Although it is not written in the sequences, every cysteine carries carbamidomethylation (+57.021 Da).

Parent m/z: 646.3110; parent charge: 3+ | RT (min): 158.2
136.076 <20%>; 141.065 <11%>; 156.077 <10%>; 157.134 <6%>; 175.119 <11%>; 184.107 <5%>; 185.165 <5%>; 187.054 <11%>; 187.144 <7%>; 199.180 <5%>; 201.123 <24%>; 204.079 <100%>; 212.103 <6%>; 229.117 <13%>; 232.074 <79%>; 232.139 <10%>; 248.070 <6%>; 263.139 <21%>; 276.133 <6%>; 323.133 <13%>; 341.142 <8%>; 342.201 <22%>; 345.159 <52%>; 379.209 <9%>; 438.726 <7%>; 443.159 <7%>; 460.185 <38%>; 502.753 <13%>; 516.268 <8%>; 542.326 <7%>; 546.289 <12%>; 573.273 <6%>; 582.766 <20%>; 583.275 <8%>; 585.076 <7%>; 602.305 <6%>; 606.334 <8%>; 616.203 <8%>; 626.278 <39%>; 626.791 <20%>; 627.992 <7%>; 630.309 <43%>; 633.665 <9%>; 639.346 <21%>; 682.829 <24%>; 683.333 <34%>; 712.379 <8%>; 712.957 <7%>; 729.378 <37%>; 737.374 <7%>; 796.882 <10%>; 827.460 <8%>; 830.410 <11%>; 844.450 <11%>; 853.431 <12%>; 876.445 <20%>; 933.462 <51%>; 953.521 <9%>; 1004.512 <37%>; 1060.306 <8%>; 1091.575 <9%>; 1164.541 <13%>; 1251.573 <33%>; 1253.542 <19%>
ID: CALDILSCAGFVNHFGR, probability 0.99
Monoisotopic mass: 1935.9084 Da; Precursor error: +1.4 ppm; Bond coverage: 15 of 16; From protein: Double-strand break repair protein MRE11 (MRE11, P49959); Precursor neutral mass: 1935.911 Da
Assigned peaks: {"175.119": "y1+", "201.123": "int. LS", "204.079": "a2+", "229.117": "int. LD", "232.074": "b2+", "232.139": "y2+", "248.070": "int. SC", "276.133": "int. AGF", "342.201": "int. LDI", "345.159": "b3+", "379.209": "y3+", "438.726": "y7++", "460.185": "b4+", "502.753": "y9++", "516.268": "y4+", "573.273": "b5+", "582.766": "y10++", "626.278": "y11++", "630.309": "y5+", "682.829": "y12++", "683.333": "y12++ iso1", "729.378": "y6+", "796.882": "y14++", "853.431": "y15++", "876.445": "y7+", "933.462": "y8+", "1004.512": "y9+", "1164.541": "y10+", "1251.573": "y11+"}

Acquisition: Organism: Homo sapiens. MS/MS fragmentation: HCD.